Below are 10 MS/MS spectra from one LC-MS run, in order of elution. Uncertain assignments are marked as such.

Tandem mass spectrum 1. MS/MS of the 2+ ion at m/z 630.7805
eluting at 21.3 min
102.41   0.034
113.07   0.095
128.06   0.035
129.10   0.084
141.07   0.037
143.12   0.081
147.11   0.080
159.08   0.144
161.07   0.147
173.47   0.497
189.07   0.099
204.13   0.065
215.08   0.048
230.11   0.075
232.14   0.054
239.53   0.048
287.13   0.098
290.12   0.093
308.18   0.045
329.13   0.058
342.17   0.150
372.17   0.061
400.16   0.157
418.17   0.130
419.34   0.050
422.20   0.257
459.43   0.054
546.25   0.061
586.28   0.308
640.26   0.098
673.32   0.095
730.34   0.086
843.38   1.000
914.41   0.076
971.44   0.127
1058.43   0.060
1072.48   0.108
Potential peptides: {"GMTGAP[Oxidation]GSP[Oxidation]GPDGK": 0.70, "something else": 0.30}
Identified fragments: 129.10 y1-H2O+ | 141.07 internal-TG-H2O | 147.11 y1+ | 159.08 internal-TG | 161.07 a2+ | 189.07 b2+ | 204.13 y2+ | 230.11 internal-TGA | 290.12 b3+ | 329.13 b4-H2O+ | 400.16 b5-H2O+ | 418.17 b5+ | 422.20 y9++ | 586.28 y6+ | 673.32 y7+ | 730.34 y8+ | 843.38 y9+ | 914.41 y10+ | 971.44 y11+ | 1072.48 y12+

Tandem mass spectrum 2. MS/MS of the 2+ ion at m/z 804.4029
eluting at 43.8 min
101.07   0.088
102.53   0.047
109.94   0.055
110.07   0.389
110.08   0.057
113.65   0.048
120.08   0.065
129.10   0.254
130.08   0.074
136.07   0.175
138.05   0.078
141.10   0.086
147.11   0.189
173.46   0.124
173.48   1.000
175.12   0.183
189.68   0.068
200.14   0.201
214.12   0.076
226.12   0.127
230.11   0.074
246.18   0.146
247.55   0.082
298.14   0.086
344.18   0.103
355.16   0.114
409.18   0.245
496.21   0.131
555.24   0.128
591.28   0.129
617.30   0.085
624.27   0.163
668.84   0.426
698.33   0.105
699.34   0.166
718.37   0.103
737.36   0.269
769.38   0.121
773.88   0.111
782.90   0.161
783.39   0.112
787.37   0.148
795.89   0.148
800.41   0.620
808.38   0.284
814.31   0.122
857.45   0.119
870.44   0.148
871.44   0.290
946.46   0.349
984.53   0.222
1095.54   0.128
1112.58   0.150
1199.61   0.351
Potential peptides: {"[Carbamyl]-EVHSQLAPAQEEVK": 0.85, "something else": 0.15}
Mods: carbamylation on the N-terminus | Theoretical neutral mass: 1606.7951 Da | Intensity explained: 51% | Bond coverage: 10 of 13 | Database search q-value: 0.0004 | From protein: Serum deprivation-response-like protein (ROHU_015593, A0A498NNQ1)
Identified fragments: 101.07 immonium Q | 110.07 immonium H | 129.10 y1-H2O+ | 130.08 y1-NH3+ | 147.11 y1+ | 246.18 y2+ | 409.18 b3+ | 496.21 b4+ | 617.30 b11++ | 624.27 b5+ | 668.84 y12++ | 718.37 y13++ | 737.36 b6+ | 783.39 y7-NH3+ | 795.89 prec-NH3++ | 800.41 y7+ | 808.38 b7+ | 871.44 y8+ | 984.53 y9+ | 1095.54 y10-NH3+ | 1112.58 y10+ | 1199.61 y11+

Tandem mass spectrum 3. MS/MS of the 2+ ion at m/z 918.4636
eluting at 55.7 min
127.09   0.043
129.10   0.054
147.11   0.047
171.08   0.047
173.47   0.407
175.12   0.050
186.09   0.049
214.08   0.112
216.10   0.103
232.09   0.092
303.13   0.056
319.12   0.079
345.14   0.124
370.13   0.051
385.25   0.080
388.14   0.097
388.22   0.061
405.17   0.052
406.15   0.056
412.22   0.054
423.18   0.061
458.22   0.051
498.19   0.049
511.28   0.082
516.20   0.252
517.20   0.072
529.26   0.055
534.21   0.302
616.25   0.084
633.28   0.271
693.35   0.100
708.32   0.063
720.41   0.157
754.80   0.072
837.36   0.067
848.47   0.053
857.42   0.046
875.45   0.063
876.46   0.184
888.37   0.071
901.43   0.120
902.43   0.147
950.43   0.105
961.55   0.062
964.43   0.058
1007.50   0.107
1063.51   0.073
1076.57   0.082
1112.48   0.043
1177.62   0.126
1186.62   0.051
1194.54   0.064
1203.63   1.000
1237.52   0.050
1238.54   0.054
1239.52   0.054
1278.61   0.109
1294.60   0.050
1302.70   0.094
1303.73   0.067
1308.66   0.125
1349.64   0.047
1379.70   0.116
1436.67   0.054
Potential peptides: {"[Carbamidomethyl]-SSSSQVPVSQVSQMSIK": 0.70, "something else": 0.30}
Identified fragments: 129.10 y1-H2O+ | 147.11 y1+ | 214.08 b2-H2O+ | 216.10 internal-SQ | 232.09 b2+ | 303.13 internal-SSQ | 319.12 b3+ | 388.14 b4-H2O+ | 406.15 b4+ | 412.22 internal-SQVP | 511.28 internal-PVSQV | 516.20 b5-H2O+ | 534.21 b5+ | 616.25 b6-NH3+ | 633.28 b6+ | 693.35 y6+ | 1007.50 y9+ | 1186.62 y11-NH3+ | 1203.63 y11+ | 1302.70 y12+

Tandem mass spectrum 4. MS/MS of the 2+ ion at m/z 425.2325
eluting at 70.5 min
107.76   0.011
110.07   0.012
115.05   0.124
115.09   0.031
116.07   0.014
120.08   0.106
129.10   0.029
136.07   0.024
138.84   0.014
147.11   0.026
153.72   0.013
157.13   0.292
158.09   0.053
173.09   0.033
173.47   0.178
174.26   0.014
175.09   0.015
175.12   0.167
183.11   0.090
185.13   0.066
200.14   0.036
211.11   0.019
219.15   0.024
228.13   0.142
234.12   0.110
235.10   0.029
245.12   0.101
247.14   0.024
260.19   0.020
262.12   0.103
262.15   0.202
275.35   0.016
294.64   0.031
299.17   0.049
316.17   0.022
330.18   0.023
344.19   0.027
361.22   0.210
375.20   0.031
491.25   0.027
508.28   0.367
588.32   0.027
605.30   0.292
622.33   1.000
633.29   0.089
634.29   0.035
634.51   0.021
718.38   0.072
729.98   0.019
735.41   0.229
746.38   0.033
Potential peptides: {"[Carbamyl]-AINFVSR": 0.85, "something else": 0.15}
Mods: carbamylation on the N-terminus | Theoretical neutral mass: 848.4505 Da | Intensity explained: 73% | Bond coverage: 6 of 6 | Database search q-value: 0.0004
Identified fragments: 115.05 b1+ | 120.08 immonium F | 158.09 y1-NH3+ | 175.12 y1+ | 200.14 a2+ | 219.15 internal-FV-CO | 228.13 b2+ | 234.12 internal-NF-CO | 245.12 y2-NH3+ | 247.14 internal-FV | 262.12 internal-NF | 262.15 y2+ | 344.19 y3-NH3+ | 361.22 y3+ | 375.20 internal-INF | 491.25 y4-NH3+ | 508.28 y4+ | 605.30 y5-NH3+ | 622.33 y5+ | 718.38 y6-NH3+ | 735.41 y6+

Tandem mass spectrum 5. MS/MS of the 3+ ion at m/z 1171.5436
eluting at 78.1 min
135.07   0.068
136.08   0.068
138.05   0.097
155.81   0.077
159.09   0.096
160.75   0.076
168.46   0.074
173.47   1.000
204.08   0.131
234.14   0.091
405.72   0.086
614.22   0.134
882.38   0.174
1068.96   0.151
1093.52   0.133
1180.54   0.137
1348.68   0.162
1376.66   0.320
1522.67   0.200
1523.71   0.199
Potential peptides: {"FERPTESVFSPVPEEEEPEAETITAMDTESK via the M+1 peak": 0.60, "something else": 0.40}
Identified fragments: 234.14 y2+ | 614.22 internal-PEEEE | 882.38 y8+ | 1093.52 b9+ | 1180.54 b10+ | 1376.66 b12+ | 1522.67 y14+

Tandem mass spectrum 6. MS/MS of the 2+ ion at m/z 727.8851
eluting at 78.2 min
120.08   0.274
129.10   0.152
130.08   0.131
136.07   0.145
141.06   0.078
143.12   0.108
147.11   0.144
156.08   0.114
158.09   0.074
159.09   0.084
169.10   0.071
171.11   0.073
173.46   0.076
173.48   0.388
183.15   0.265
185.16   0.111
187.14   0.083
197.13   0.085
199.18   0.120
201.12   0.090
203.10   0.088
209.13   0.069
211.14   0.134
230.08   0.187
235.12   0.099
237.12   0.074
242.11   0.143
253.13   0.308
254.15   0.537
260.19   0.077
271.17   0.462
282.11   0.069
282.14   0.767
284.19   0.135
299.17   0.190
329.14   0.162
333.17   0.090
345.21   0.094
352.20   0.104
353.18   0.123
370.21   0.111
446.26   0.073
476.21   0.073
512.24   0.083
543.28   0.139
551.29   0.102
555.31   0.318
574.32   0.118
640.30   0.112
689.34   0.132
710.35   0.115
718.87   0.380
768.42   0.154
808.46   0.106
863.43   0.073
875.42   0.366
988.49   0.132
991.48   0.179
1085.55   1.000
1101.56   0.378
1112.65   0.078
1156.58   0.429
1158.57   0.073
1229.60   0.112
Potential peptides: unknown

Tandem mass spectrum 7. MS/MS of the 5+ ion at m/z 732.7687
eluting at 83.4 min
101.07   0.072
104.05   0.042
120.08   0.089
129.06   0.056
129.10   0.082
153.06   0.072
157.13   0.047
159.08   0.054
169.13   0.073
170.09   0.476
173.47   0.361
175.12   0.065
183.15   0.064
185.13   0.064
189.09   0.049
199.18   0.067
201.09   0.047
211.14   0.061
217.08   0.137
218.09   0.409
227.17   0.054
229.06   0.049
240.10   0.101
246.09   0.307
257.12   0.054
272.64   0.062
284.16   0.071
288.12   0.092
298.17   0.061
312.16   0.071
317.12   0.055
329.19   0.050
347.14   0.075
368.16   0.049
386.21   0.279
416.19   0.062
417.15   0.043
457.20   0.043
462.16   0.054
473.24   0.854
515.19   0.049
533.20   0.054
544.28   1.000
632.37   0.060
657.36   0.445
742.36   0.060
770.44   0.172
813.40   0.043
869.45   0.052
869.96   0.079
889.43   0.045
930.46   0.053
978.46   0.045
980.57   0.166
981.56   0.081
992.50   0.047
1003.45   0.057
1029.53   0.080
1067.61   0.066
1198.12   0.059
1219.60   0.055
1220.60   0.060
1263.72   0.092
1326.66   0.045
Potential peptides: unidentified

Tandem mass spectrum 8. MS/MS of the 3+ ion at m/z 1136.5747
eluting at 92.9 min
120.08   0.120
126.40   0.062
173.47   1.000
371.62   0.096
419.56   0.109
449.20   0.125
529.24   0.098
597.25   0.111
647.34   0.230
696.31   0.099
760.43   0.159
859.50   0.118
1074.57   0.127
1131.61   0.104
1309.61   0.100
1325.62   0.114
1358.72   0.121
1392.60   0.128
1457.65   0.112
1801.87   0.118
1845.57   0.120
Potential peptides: {"WGSTGSGVTGSLN[Deamidated]TALGGTGSLSGGLGNTVLGGSGLTR": 0.50, "WGSTGSGVTGSLNTALGGTGSLSGGLGNTVLGGSGLTR via the M+1 peak": 0.05, "something else": 0.45}
Either deamidation, or the instrument picked a heavier isotope.
Identified fragments (best match): 647.34 y7+ | 760.43 y8+ | 859.50 y9+ | 1131.61 y12+ | 1358.72 y15+

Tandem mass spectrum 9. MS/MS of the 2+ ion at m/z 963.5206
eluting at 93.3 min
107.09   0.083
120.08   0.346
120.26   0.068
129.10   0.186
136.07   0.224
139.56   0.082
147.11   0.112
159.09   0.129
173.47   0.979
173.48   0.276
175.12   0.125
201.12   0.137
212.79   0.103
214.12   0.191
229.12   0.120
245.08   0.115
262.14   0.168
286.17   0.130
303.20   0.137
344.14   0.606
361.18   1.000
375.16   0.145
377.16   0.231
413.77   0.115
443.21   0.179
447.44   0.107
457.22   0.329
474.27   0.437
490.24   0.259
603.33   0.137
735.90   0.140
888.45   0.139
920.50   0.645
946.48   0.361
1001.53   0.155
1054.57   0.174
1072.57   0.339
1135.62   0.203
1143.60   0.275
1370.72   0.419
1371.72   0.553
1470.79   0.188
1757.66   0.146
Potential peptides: {"IDDLVGGLAALSELH[Carbamidomethyl]AFK": 0.60, "IDDLVGGLAALSE[Carbamidomethyl]LHAFK": 0.15, "something else": 0.25}
Too few site-determining ions to place the modification firmly.
Identified fragments (best match): 120.08 immonium F | 129.10 y1-H2O+ | 147.11 y1+ | 201.12 a2+ | 214.12 internal-VGG | 229.12 b2+ | 344.14 b3+ | 457.22 b4+ | 888.45 y7+ | 1001.53 y8+ | 1054.57 y9-H2O+ | 1072.57 y9+ | 1143.60 y10+ | 1370.72 y13+ | 1371.72 y13+ isotope

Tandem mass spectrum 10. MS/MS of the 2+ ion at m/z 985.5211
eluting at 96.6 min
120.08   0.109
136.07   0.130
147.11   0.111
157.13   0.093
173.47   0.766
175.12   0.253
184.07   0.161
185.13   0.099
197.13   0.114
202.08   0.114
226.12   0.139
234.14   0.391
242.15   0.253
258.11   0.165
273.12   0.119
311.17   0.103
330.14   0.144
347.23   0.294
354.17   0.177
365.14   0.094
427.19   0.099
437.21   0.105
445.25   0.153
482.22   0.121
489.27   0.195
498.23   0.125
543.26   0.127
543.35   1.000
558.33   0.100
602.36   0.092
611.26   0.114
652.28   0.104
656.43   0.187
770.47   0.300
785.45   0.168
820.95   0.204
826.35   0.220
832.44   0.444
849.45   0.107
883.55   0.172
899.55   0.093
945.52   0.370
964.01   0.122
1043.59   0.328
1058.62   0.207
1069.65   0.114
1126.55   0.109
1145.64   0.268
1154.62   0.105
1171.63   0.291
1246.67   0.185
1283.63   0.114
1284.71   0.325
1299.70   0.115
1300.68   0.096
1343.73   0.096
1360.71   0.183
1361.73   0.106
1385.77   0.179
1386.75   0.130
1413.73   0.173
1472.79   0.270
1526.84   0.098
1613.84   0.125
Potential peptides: {"[Carbamyl]-TGAGPASTLQC[Carbamidomethyl]LNLPVLSK": 0.85, "something else": 0.15}
Mods: carbamylation on the N-terminus and carbamidomethylation on C11 | Theoretical neutral mass: 1969.0303 Da | Intensity explained: 42% | Bond coverage: 16 of 18 | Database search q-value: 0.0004 | From protein: trypsin (ROHU_021652, A0A498N0A5)
Identified fragments: 147.11 y1+ | 184.07 b2-H2O+ | 202.08 b2+ | 226.12 internal-AGP | 234.14 y2+ | 273.12 b3+ | 330.14 b4+ | 347.23 y3+ | 427.19 b5+ | 498.23 b6+ | 543.35 y5+ | 656.43 y6+ | 770.47 y7+ | 820.95 y15++ | 849.45 y16++ | 883.55 y8+ | 1043.59 y9+ | 1154.62 y10-NH3+ | 1171.63 y10+ | 1284.71 y11+ | 1385.77 y12+ | 1472.79 y13+

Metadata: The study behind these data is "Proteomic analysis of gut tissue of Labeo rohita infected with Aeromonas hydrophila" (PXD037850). Species: Labeo rohita. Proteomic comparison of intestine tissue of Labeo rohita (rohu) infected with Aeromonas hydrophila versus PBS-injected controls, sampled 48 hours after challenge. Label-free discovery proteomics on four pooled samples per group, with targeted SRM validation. The sample: material: intestine tissue; treatment: vehicle (PBS injection); time: 48 hours post infection. Proteins were subjected to digestion with trypsin. The peptide ions were fragmented by HCD; the mass spectrometer was Orbitrap Fusion.